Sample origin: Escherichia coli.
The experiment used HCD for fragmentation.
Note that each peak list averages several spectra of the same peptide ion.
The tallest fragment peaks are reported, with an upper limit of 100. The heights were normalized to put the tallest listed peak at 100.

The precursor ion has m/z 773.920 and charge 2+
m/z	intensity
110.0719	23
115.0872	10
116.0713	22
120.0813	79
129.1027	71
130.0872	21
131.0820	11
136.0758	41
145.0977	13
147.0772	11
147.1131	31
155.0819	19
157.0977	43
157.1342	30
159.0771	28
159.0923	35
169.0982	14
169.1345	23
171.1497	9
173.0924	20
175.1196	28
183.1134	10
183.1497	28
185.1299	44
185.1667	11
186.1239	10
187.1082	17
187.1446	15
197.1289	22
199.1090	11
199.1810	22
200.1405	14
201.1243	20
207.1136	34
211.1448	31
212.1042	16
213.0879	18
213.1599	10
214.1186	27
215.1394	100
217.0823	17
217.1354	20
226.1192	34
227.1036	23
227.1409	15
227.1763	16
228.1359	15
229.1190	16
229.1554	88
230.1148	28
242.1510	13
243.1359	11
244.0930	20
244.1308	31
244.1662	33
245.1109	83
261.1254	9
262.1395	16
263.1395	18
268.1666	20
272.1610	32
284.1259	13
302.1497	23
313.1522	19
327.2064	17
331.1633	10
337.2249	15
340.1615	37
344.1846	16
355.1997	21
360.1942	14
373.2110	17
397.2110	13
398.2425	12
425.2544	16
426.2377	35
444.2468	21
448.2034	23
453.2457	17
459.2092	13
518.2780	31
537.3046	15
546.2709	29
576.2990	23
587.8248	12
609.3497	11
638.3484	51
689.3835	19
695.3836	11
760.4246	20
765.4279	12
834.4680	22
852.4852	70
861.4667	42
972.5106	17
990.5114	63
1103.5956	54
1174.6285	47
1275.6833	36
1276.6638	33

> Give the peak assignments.
  147.1131 y1
  262.1395 y2
  448.2034 y4
  576.2990 y5
  689.3835 y6
  760.4246 y7
  861.4667 y8
  990.5114 y9
  1103.5956 y10
  1174.6285 y11
  587.8248 y11(2+)
  1275.6833 y12
  638.3484 y12(2+)
  159.0771 b2
  272.1610 b3
  373.2110 b4
  444.2468 b5
  129.1027 y1-18
  130.0872 y1-17
  244.1308 y2-18
  245.1109 y2-17
  972.5106 y9-18
  355.1997 b4-18
  426.2377 b5-18
  131.0820 a2
  244.1662 a3
  344.1846 internal LET

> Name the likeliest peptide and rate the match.
1. SALTALETALKGEDK - high

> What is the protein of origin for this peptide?
Chaperone protein DnaK (dnaK, P0A6Y8), residues 567 to 581.

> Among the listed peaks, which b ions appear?
b2, b3, b4 and b5.